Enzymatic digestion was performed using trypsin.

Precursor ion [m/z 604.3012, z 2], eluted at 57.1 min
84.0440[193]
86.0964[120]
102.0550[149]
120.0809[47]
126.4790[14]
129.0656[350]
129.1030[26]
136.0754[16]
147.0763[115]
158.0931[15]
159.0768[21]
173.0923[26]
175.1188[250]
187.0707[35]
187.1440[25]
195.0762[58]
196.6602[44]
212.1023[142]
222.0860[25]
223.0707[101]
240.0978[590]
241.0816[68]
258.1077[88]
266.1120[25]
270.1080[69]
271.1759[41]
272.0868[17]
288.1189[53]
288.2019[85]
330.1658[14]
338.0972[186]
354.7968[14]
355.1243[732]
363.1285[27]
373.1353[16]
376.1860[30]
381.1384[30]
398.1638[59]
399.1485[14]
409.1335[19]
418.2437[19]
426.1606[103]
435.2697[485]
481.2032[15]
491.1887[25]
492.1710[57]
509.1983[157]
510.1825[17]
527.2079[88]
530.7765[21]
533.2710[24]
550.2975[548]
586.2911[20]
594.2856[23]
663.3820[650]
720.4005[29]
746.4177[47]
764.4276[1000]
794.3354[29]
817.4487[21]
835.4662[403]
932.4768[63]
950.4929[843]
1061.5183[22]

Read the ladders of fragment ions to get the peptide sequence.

Precursor (2+) at m/z 604.3012: neutral mass 1206.588 Da.

y series, read from the C-terminus, starting from water plus a proton (19.018):
y1 175.1188: +156.1010 = R
y2 288.2019: +113.0831 = L/I
y3 435.2697: +147.0678 = F
y4 550.2975: +115.0278 = D
y5 663.3820: +113.0845 = L/I
y6 764.4276: +101.0456 = T
y7 835.4662: +71.0386 = A
y8 950.4929: +115.0267 = D
Step from the final y ion to the whole peptide (MH+): 257.10 = a gap that fits A + W, or C(+57.02) + P, or E + Q (order open)

In the b series, reading runs from the N-terminus and begins at a proton (1.007):
b2 258.1077: +257.1004 = a gap that fits A + W, or C(+57.02) + P, or E + Q (order open)
b3 373.1353: +115.0276 = D

Combined: [257.1004 Da]DATLDFLR. These steps give only the mass of each gap. Any L could be I.

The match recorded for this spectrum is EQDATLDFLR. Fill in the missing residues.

257.1004 = EQ (calculated 257.101)
Its calculated mass is 1206.588 Da, and the precursor gives 1206.588.

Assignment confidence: 99%
Matched peaks:
imm(E-H2O) 84.0440
imm(L/I) 86.0964
a1 102.0550
imm(F) 120.0809
y1-NH3 158.0931
DA-CO internal 159.0768
AT internal 173.0923
y1 175.1188
DA internal 187.0707
b2-H2O 240.0978
b2-NH3 241.0816
b2 258.1077
DAT-H2O internal 270.1080
y2-NH3 271.1759
DAT internal 288.1189
y2 288.2019
TLD internal 330.1658
b3-H2O 355.1243
b3 373.1353
LDF internal 376.1860
b4-H2O 426.1606
y3 435.2697
b5-H2O 527.2079
y9-H2O++ 530.7765
y4-NH3 533.2710
y4 550.2975
y5 663.3820
y6-H2O 746.4177
y6 764.4276
y7-H2O 817.4487
y7 835.4662
y8-H2O 932.4768
y8 950.4929
y9-NH3 1061.5183